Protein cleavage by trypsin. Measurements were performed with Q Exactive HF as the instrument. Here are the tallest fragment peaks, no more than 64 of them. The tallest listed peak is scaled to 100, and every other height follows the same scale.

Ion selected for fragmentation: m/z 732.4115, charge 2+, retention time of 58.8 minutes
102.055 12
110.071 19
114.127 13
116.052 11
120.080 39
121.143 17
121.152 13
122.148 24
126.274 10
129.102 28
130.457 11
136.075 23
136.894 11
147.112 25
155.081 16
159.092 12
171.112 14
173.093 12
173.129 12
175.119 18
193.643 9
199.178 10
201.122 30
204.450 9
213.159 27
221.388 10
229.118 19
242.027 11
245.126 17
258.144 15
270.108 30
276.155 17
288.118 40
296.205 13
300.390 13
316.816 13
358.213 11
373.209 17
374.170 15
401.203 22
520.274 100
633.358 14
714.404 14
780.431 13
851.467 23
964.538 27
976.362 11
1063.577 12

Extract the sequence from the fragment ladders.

Precursor m/z 732.4115, charge 2+, neutral mass 1462.808 Da.

y ladder from the C-terminus, baseline water + proton = 19.018:
y1 147.112: +128.094 = K
y2 276.155: +129.043 = E
y4 520.274: +244.119 = a mass that would fit F + P, or L/I + M
y5 633.358: +113.084 = L/I
y6 780.431: +147.073 = F
y7 851.467: +71.036 = A
y8 964.538: +113.071 = L/I
What is left from the last y ion to MH+: 499.28 = a gap (residues unknown)

b series, N-terminal residue first, counted from a proton (1.007):
b2 173.093: +172.086 = a mass that would fit A + T
b3 288.118: +115.025 = D
b4 401.203: +113.085 = L/I

The complement of y 964.538 lies 99.08 from b 401.203: V

That gives {172.086}DLVLAFL{244.119}EK; these steps do not settle the rest. Any L could be I.

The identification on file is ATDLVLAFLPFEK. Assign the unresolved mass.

172.086: AT, 172.085 by calculation
244.119: PF, 244.121 by calculation
Whole peptide: calculated 1462.807 Da, measured 1462.808.

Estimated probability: 0.99
Matched peaks:
520.27  y4+
288.12  b3+
120.08  imm F
270.11  b3-H2O+
201.12  internal DL-CO
129.10  y1-H2O+
213.16  internal LV
964.54  y8+
147.11  y1+
851.47  y7+
401.20  b4+
229.12  internal DL
373.21  a4+
245.13  internal PF
276.16  y2+
155.08  b2-H2O+
374.17  internal PFE
258.14  y2-H2O+
633.36  y5+
780.43  y6+
102.06  imm E
173.09  b2+
358.21  internal FLP